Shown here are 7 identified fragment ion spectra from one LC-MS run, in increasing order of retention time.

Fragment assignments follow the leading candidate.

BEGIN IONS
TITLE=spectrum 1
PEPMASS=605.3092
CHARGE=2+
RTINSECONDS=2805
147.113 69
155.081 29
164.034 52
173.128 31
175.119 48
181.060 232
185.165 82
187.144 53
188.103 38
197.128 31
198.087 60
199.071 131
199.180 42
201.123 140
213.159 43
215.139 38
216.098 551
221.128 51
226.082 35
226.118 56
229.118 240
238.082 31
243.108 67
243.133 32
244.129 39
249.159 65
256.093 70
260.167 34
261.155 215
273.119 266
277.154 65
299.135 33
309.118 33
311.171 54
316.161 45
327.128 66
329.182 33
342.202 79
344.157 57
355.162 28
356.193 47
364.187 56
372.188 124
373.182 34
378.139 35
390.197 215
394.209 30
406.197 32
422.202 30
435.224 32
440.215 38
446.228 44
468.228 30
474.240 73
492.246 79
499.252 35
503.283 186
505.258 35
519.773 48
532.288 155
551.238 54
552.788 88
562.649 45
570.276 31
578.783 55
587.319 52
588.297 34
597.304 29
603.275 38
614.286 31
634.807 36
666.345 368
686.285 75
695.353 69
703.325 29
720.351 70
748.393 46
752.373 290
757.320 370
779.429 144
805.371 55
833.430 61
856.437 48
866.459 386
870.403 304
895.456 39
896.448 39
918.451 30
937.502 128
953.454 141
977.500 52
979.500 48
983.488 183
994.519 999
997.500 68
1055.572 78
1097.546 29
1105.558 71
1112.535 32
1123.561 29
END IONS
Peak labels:
mz,ion
147.113,y1
173.128,int. SI-CO
188.103,a2
198.087,b2-H2O
199.071,b2-NH3
201.123,int. SI
215.139,int. IE-CO
216.098,b2
243.133,int. IE
244.129,y2-NH3
249.159,int. IY-CO
256.093,b3-NH3
261.155,y2
273.119,b3
277.154,int. IY
316.161,a4
327.128,b4-NH3
329.182,int. GASI
344.157,b4
364.187,int. SIY
372.188,y3-H2O
390.197,y3
406.197,int. YIE
435.224,int. ASIY
503.283,y4
552.788,y10-H2O++
666.345,y5
779.429,y6
866.459,y7
937.502,y8
977.500,y9-NH3
994.519,y9
1105.558,y10-NH3
Candidates, best first:
1. SQGASIYIENK (prob. 99%)
Formula: C52H84N14O19 | Order not shown by the fragments: S1-Q2

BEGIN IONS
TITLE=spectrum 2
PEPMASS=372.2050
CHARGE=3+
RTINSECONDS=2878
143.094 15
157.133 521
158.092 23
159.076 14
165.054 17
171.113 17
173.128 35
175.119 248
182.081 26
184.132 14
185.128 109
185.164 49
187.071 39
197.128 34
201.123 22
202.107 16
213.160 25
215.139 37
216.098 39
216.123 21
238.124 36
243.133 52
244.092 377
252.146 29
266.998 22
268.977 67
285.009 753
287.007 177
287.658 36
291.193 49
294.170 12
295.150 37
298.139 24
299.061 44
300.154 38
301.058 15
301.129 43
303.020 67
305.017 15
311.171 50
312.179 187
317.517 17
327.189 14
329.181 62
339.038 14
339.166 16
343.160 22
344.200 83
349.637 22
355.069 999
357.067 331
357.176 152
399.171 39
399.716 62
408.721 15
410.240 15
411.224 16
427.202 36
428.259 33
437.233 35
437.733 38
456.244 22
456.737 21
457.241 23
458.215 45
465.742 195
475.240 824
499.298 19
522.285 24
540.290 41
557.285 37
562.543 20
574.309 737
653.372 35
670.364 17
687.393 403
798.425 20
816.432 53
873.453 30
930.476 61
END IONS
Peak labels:
mz,ion
157.133,a2
158.092,y1-NH3
159.076,int. GE-CO
171.113,int. LG
175.119,y1
185.128,b2
185.164,int. LV-CO
187.071,int. GE
213.160,int. LV
215.139,int. EL-CO
238.124,y3++
243.133,int. EL
244.092,int. GGE
287.658,y4++
295.150,y2-NH3
300.154,int. GEL
301.129,int. YH
312.179,y2
344.200,y5++
357.176,int. LGGE
399.716,y6-H2O++
408.721,y6++
437.233,y7++
437.733,y7++ isotope
456.737,y8-H2O++
457.241,y8-H2O++ isotope
458.215,y3-NH3
465.742,y8++
475.240,y3
522.285,y9++
557.285,y4-NH3
574.309,y4
670.364,y5-NH3
687.393,y5
798.425,y6-H2O
816.432,y6
873.453,y7
930.476,y8
Candidates, best first:
1. ALGGELVYHR (prob. 99%)
Formula: C50H79N15O14 | Order not shown by the fragments: none

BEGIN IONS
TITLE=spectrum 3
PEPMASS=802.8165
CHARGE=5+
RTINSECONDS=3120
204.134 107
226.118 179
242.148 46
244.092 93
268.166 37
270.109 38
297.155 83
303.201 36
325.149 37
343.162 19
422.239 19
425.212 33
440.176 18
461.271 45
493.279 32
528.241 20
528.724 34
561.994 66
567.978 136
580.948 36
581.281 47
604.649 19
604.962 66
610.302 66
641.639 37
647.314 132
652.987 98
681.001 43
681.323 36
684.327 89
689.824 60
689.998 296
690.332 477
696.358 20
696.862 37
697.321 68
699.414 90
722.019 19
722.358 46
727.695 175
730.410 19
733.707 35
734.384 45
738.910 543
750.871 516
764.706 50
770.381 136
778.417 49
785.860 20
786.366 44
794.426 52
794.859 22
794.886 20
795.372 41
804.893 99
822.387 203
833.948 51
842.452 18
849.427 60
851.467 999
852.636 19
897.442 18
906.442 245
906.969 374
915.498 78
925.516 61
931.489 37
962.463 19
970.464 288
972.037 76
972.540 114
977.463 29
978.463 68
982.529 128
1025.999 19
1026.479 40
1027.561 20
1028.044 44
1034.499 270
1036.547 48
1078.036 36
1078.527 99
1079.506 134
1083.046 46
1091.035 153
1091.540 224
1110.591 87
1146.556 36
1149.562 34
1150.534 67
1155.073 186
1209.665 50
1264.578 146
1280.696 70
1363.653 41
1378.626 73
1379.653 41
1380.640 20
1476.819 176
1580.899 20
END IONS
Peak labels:
mz,ion
226.118,int. QP
242.148,int. QL
268.166,int. PVA
270.109,b3
297.155,int. PAQ
422.239,int. PQPV
425.212,int. PAQQ
493.279,int. PQPVA
567.978,y16+++
580.948,b16+++
581.281,b16+++ isotope
647.314,b18+++
689.824,b12++
689.998,b19+++
690.332,b19+++ isotope
699.414,y6
727.695,b20+++
730.410,y14-NH3++
738.910,y14++
770.381,b21+++
794.426,y15-NH3++
822.387,b15++
842.452,y16-H2O++
851.467,y16++
897.442,b17-H2O++
906.442,b17++
906.969,y17-NH3++
915.498,y17++
925.516,y8
970.464,b18++
972.037,y18++
972.540,y18++ isotope
982.529,y9
1025.999,b19-NH3++
1027.561,y19-NH3++
1034.499,b19++
1091.035,b20++
1091.540,b20++ isotope
1110.591,y10
1146.556,b21-NH3++
1155.073,b21++
1209.665,y11
1280.696,y12
1378.626,b12
1476.819,y14
Candidates, best first:
1. GPDEDLSHRNKEPPAPAQQLQPQPVAVQGPEPARVEK (prob. 90%)
Formula: C173H277N53O57 | Order not shown by the fragments: G1-D3, E4-E12, P13-A15, P22-Q23, P24-V25, P30-E31, P32-K37

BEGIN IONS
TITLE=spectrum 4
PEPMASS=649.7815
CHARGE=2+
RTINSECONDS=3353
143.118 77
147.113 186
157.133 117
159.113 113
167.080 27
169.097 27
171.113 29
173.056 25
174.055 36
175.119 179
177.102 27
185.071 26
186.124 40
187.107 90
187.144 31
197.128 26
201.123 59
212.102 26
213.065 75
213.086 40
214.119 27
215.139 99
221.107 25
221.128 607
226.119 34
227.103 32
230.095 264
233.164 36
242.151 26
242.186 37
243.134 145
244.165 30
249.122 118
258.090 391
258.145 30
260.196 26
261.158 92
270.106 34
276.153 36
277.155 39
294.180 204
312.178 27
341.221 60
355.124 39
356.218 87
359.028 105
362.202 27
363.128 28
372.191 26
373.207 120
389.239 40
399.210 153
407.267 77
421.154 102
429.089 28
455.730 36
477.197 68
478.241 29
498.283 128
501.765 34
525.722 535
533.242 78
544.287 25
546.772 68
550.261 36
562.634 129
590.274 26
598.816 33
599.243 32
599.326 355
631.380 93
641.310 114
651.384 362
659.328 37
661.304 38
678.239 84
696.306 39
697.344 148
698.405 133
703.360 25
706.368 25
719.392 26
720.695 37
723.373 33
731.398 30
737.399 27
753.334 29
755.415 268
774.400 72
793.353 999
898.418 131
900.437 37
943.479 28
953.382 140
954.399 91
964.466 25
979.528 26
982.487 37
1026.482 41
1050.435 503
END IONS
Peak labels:
mz,ion
147.113,y1
221.128,a2
249.122,b2
258.145,y2-H2O
276.153,y2
373.207,y3
421.154,int. C(cam)PY
477.197,y7++
525.722,y8++
533.242,y4
678.239,int. PC(cam)PYC(cam)
696.306,y5
793.353,y6
953.382,y7
1050.435,y8
Candidates, best first:
1. TFPC(cam)PYC(cam)PEK (prob. 99%)
Formula: C58H83N13O17S2 | Order not shown by the fragments: T1-F2

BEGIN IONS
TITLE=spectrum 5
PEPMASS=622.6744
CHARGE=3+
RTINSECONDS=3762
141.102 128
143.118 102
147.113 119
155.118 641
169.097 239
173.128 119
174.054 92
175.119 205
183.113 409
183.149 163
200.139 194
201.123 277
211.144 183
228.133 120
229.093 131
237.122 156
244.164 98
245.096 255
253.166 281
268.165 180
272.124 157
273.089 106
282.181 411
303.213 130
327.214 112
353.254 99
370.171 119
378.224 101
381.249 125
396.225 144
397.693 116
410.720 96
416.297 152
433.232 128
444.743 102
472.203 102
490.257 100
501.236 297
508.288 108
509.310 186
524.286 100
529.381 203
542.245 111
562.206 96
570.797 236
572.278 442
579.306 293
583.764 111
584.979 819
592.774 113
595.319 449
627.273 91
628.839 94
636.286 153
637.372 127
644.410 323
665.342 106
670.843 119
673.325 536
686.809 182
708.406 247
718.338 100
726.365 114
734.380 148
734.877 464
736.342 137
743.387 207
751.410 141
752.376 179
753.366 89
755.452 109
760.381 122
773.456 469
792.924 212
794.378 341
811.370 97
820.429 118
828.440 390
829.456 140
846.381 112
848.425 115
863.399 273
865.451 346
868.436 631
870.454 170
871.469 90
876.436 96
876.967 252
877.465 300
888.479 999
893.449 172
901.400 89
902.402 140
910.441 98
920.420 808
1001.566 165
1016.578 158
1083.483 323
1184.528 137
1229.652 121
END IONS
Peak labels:
mz,ion
147.113,y1
183.149,a2
200.139,y3-NH3++
211.144,b2
268.165,int. PAV
282.181,b3
303.213,y2
353.254,a4
378.224,y6-H2O++
381.249,b4
396.225,int. PAVQ
416.297,y3
444.743,y7++
472.203,int. NLDE
509.310,b5
524.286,int. PAVQQ
529.381,y4
584.979,y15+++
637.372,b6
644.410,y5
670.843,y11-NH3++
734.380,b7-NH3
734.877,y12-NH3++
743.387,y12++
751.410,b7
773.456,y6
792.924,y13++
828.440,y14++
848.425,b8-NH3
865.451,b8
876.967,y15++
877.465,y15++ isotope
888.479,y7
1001.566,y8
1229.652,y10
Candidates, best first:
1. LPAVQQNNLDEDLIRK (prob. 99%)
Formula: C80H136N24O27 | Order not shown by the fragments: none

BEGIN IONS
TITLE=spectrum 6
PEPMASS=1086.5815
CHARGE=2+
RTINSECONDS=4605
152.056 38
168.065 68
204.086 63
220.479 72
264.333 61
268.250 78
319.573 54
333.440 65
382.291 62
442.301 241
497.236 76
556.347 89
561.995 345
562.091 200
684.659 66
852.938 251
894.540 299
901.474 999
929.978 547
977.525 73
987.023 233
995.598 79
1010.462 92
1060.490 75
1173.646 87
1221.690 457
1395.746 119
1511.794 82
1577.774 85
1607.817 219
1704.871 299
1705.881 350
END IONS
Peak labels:
mz,ion
442.301,y4
556.347,y5
852.938,y16++
894.540,y8
901.474,y17++
929.978,y18++
977.525,y19-H2O++
995.598,y9
1221.690,y11
1395.746,y13
1607.817,y15
1704.871,y16
1705.881,y16 isotope
Candidates, best first:
1. LSLGPPPDSSPETPIQNPVVK (prob. 99%)
Formula: C97H158N24O32 | Order not shown by the fragments: L1-L3, P7-D8, P11-E12, P14-Q16, P18-K21

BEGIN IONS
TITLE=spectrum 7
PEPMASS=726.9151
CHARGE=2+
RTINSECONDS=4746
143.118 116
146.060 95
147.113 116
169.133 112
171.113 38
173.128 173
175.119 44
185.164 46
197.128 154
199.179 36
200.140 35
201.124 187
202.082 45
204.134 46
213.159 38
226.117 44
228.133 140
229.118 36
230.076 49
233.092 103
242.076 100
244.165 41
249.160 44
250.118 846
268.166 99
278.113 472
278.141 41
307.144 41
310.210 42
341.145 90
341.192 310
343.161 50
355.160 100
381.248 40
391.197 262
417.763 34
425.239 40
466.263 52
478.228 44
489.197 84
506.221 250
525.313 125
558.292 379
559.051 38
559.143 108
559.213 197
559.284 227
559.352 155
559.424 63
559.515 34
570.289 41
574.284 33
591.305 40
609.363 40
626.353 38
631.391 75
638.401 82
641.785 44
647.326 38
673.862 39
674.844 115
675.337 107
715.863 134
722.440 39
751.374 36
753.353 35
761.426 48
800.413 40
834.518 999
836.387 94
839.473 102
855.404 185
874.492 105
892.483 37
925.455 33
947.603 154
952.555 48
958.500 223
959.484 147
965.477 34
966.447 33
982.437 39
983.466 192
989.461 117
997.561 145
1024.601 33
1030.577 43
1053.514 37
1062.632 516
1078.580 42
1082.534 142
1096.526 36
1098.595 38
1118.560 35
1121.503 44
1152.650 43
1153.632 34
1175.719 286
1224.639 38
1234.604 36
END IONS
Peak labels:
mz,ion
147.113,y1
169.133,int. PV-CO
185.164,int. VL-CO
197.128,int. PV
201.124,int. ID-CO
204.134,y2
213.159,int. VL
229.118,int. ID
250.118,a2
278.113,b2
310.210,int. LPV
341.192,y3
381.248,int. PVLA
391.197,b3
417.763,y8++
425.239,int. DLPV
478.228,a4
489.197,b4-NH3
506.221,b4
525.313,y5
631.391,int. PVLAIH
638.401,y6
834.518,y8
947.603,y9
1062.632,y10
1175.719,y11
Candidates, best first:
1. NYIDLPVLAIHGK (prob. 99%)
Formula: C68H109N17O18 | Order not shown by the fragments: N1-Y2, P6-V7, A9-I10

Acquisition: The origin of the sample is Homo sapiens. Experimental condition: strain: NB4; material: cells; medium: RPMI-1640; method: label-free nanoLC-MS/MS, Q Exactive, Top10 HCD. Fragmentation technique: HCD.